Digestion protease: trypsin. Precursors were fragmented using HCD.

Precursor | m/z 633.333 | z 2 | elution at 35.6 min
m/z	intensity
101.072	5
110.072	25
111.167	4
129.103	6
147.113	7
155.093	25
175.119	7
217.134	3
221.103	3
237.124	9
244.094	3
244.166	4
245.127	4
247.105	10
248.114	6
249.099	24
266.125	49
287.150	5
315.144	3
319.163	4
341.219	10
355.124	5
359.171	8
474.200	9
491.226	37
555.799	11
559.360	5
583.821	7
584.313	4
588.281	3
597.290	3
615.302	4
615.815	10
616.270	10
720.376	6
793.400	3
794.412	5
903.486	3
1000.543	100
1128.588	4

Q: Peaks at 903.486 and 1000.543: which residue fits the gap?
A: gap=97.057; residue=proline (P); residue mass=97.053

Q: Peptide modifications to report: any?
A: No, nothing to report.

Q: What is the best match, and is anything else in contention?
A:
#1 HQPSQEGLTLR, probability 99%

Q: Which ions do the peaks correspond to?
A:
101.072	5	imm Q
110.072	25	imm H
111.167	4	n/a
129.103	6	n/a
147.113	7	n/a
155.093	25	n/a
175.119	7	y1
217.134	3	n/a
221.103	3	n/a
237.124	9	n/a
244.094	3	n/a
244.166	4	n/a
245.127	4	n/a
247.105	10	n/a
248.114	6	b2-H2O
249.099	24	b2-NH3
266.125	49	b2
287.150	5	n/a
315.144	3	n/a
319.163	4	n/a
341.219	10	n/a
355.124	5	n/a
359.171	8	n/a
474.200	9	n/a
491.226	37	n/a
555.799	11	y10-H2O^2
559.360	5	y5
583.821	7	n/a
584.313	4	n/a
588.281	3	n/a
597.290	3	n/a
615.302	4	n/a
615.815	10	n/a
616.270	10	n/a
720.376	6	n/a
793.400	3	n/a
794.412	5	n/a
903.486	3	y8
1000.543	100	y9
1128.588	4	y10

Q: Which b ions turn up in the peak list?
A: b2.

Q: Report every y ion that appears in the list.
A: y1, y5, y8, y9 and y10.

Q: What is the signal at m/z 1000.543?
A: The ion observed at m/z 1000.543 is y9. It represents the last 9 residues (PSQEGLTLR), charge 1+.

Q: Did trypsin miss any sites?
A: None.